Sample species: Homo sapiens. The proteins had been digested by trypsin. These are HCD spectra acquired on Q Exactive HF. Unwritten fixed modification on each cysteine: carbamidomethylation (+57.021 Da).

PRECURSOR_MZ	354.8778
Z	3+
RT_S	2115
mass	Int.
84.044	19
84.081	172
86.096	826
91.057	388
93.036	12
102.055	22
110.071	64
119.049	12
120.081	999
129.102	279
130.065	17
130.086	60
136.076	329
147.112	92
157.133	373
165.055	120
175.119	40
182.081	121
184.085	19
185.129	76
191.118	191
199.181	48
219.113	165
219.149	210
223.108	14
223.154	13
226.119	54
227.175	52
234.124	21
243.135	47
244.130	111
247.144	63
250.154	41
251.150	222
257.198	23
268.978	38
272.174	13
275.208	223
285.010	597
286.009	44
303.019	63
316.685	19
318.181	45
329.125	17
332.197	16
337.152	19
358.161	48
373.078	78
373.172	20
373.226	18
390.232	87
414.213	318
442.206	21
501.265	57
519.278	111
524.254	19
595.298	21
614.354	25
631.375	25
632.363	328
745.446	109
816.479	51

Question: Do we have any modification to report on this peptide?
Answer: No modification to report.

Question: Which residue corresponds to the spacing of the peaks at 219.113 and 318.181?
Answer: The peaks are 99.068 apart, matching valine (V) with residue mass 99.068.

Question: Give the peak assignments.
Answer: 147.112: y1, 275.208: y2, 632.363: y5, 316.685: y5++, 745.446: y6, 373.226: y6++, 219.113: b2, 318.181: b3, 129.102: y1-H2O, 130.086: y1-NH3, 257.198: y2-H2O, 614.354: y5-H2O, 191.118: a2, 243.135: LE internal, 358.161: DLE internal, 84.044: immonium E-H2O, 84.081: immonium K-NH3, 86.096: immonium L/I, 102.055: immonium E, 120.081: immonium F

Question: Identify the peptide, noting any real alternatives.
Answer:
1. FAVLDLEKK (prob. 95%)

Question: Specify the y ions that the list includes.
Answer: y1, y2, y5 and y6.